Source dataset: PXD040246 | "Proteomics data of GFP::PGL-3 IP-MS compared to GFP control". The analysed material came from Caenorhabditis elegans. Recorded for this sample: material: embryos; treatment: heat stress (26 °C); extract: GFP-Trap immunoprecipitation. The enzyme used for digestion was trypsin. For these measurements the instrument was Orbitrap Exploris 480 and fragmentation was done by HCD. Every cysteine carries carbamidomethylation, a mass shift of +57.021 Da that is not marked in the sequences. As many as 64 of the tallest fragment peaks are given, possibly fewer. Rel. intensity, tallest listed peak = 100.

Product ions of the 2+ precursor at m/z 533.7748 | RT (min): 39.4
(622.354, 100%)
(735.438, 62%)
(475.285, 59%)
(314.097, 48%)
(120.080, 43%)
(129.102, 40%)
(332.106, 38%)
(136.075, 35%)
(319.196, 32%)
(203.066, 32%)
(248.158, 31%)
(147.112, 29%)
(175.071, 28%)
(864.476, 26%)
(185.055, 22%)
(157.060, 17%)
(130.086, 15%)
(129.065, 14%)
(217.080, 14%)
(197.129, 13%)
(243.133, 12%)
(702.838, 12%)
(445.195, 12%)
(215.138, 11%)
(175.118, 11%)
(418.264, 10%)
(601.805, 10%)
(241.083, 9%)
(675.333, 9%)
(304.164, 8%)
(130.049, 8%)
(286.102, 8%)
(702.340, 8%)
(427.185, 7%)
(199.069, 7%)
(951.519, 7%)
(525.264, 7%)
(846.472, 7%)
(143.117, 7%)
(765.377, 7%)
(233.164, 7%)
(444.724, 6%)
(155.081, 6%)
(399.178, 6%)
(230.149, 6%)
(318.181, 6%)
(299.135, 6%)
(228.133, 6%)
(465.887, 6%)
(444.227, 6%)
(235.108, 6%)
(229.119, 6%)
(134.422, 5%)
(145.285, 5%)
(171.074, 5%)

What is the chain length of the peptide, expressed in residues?
10 residues long.

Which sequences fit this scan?
N(deam)SELFGVATK (0.98)

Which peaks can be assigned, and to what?
120.080  immonium F
129.102  y1-18
130.086  y1-17
147.112  y1
175.071  a2
185.055  b2-18
199.069  SE-18 internal
203.066  b2
215.138  EL-28 internal
217.080  SE internal
228.133  GVA internal
230.149  y2-18
243.133  EL internal
248.158  y2
304.164  FGV internal
314.097  b3-18
318.181  LFG internal
319.196  y3
332.106  b3
418.264  y4
427.185  b4-18
445.195  b4
475.285  y5
525.264  parent-17^2
622.354  y6
735.438  y7
846.472  y8-18
864.476  y8
951.519  y9

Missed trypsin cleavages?
It has none.